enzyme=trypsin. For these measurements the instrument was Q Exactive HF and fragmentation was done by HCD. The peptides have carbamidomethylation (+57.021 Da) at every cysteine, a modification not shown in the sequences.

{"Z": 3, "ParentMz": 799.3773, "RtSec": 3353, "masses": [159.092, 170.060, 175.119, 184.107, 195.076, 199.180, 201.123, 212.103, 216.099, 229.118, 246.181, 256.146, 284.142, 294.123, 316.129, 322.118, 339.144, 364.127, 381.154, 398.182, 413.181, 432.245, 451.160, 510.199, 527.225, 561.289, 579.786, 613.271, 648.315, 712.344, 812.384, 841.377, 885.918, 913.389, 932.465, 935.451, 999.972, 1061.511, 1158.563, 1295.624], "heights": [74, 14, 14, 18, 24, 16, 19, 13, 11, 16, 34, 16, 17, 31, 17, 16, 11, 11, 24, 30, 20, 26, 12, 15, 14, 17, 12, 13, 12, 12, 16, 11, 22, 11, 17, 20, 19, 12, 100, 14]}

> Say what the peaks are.
246.181 is y2 +VK; 432.245 is y4 +GE; 561.289 is y5 +E; 932.465 is y9; 1061.511 is y10 +E; 1158.563 is y11 +P; 579.786 is y11^2; 1295.624 is y12 +H; 648.315 is y12^2; 712.344 is y13^2 +Q; 812.384 is y15^2 +AE; 885.918 is y16^2 +F; 935.451 is y17^2 +V; 999.972 is y18^2 +E; 212.103 is b2 +NP; 398.182 is b3 +W; 527.225 is b4 +E; 195.076 is b2-NH3; 381.154 is b3-NH3; 510.199 is b4-NH3; 184.107 is a2; 201.123 is int(EV-CO); 216.099 is int(SQ); 229.118 is int(EV); 316.129 is int(WE); 413.181 is int(PWE); 159.092 is Imm-W

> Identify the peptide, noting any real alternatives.
- NPWEVFAEQHPEGSQVEGEVK [near certain, 99%]

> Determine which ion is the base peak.
m/z 1158.563 is labelled y11, which refers to the last 11 residues (PEGSQVEGEVK), charge 1+.

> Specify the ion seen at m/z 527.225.
m/z 527.225 is identified as b4, representing the first 4 residues (NPWE), charge 1+.

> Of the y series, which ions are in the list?
y2, y4, y5, y9, y10, y11, y12, y13, y15, y16, y17 and y18.